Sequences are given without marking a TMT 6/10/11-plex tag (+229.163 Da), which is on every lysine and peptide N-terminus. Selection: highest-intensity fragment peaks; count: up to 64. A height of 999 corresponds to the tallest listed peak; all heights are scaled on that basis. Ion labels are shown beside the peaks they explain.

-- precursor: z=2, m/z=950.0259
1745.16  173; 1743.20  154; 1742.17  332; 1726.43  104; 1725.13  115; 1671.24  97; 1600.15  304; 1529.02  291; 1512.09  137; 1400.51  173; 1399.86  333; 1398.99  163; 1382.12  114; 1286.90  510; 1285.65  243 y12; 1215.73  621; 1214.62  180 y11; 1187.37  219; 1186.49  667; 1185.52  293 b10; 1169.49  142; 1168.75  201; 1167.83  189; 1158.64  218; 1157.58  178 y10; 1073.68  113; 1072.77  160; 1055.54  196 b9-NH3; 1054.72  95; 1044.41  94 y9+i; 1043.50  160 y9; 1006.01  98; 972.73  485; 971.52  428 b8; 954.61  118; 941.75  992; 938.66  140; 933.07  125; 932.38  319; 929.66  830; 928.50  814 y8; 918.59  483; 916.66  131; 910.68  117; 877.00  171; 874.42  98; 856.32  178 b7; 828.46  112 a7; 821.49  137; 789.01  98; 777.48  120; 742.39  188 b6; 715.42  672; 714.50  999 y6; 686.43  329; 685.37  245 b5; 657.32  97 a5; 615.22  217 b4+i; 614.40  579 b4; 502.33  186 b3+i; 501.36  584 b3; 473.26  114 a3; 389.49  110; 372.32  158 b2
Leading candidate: AAELAGNDTIPVEITR - confident
Mods: only the fixed ones; Monoisotopic mass: 1898.0312 Da; Error: +3.2 ppm; Share of listed intensity explained: 36%; Backbone bonds with an ion: 8 of 15; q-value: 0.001; Residues whose order the peaks leave open: A1-A2, T9-I10, P11-R16

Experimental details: Proteins were proteolysed with trypsin. The instrument in this experiment was Orbitrap Fusion Lumos; ions were fragmented by CID. Fragment tolerance: 0.5 m/z.